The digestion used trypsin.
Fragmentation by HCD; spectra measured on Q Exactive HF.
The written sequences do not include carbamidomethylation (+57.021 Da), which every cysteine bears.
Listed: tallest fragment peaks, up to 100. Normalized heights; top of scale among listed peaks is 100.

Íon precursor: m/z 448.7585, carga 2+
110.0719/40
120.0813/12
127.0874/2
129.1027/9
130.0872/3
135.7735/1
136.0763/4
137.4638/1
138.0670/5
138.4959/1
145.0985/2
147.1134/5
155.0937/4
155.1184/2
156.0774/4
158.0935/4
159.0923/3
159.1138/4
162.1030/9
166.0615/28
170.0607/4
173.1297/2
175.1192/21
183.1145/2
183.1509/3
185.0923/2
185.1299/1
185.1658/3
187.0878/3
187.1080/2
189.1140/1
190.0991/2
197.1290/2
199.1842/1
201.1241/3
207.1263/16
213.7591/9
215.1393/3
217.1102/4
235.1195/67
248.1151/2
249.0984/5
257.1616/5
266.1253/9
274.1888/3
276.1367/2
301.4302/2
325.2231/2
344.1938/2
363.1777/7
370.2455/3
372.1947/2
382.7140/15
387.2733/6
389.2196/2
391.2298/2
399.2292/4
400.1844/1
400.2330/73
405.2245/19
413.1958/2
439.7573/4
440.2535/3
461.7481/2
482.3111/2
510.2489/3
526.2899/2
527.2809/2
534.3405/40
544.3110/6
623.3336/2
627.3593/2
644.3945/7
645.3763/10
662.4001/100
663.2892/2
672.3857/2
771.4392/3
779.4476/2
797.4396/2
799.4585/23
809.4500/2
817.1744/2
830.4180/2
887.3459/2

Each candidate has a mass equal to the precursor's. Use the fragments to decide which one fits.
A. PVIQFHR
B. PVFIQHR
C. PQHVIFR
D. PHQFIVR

Pick D, PHQFIVR. The number of matched b and y ions is 4 for A, 5 for B, 5 for C and 11 for D.

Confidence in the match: 99%
Explained peaks:
| m/z | ion |
|---|---|
| 662.4001 | y5 |
| 400.2330 | y6^2 |
| 235.1195 | b2 |
| 110.0719 | imm. H |
| 534.3405 | y4 |
| 799.4585 | y6 |
| 175.1192 | y1 |
| 207.1263 | a2 |
| 120.0813 | imm. F |
| 645.3763 | y5-NH3 |
| 266.1253 | internal-HQ |
| 363.1777 | b3 |
| 387.2733 | y3 |
| 257.1616 | y2-NH3 |
| 158.0935 | y1-NH3 |
| 439.7573 | precursor-H2O^2 |
| 217.1102 | b2-H2O |
| 274.1888 | y2 |
| 510.2489 | b4 |
| 370.2455 | y3-NH3 |
| 276.1367 | internal-QF |
| 623.3336 | b5 |
| 389.2196 | internal-QFI |
| 413.1958 | internal-HQF |